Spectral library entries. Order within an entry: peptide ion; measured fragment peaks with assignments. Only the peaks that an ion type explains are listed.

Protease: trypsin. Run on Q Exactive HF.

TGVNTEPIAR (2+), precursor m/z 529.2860
131.082 [172] a2
159.077 [356] b2
175.120 [293] y1
183.149 [108] internal-PI-CO
186.124 [48] internal-VN-CO
198.088 [60] internal-NT-H2O
211.144 [120] internal-PI
214.117 [55] internal-VN
216.098 [72] internal-NT
229.129 [92] y2-NH3
240.132 [48] b3-H2O
246.156 [50] y2
258.145 [117] b3
282.181 [80] internal-PIA
439.268 [179] y4-NH3
456.293 [999] y4
585.335 [178] y5
686.385 [309] y6
782.409 [88] y7-H2O
783.400 [210] y7-NH3
800.428 [645] y7
Assignment confidence: confident